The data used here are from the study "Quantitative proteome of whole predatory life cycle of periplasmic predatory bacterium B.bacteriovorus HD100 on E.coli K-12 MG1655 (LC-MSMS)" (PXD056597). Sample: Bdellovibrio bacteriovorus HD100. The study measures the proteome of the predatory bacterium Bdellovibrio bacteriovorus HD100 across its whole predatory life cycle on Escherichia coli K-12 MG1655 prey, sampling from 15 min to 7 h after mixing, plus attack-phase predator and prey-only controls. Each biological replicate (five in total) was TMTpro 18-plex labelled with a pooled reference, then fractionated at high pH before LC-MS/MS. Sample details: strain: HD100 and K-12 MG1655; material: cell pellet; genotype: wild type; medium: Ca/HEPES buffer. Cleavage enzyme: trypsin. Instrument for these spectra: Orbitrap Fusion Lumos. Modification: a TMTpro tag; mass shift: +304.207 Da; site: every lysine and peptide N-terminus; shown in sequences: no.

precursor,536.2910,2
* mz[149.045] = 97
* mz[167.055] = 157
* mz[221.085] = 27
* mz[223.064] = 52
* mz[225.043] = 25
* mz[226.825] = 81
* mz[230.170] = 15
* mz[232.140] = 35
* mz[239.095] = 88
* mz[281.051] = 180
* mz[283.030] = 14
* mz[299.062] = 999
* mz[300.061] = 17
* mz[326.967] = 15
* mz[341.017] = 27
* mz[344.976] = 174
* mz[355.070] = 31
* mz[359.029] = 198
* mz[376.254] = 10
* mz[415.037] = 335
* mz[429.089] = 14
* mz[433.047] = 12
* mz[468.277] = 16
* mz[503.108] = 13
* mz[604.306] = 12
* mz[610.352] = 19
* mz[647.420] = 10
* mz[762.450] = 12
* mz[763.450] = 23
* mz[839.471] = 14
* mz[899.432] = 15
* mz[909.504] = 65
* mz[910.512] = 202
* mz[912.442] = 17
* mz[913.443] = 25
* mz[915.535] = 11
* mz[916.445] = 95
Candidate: YAATEGR 90%
Theoretical neutral mass: 1070.5681 Da
Mass error: -0.6 ppm
Matched intensity: 3%
Bond coverage: 3 of 6
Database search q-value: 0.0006
Peak assignments:
232.140 y2
468.277 b1
604.306 y6
610.352 b3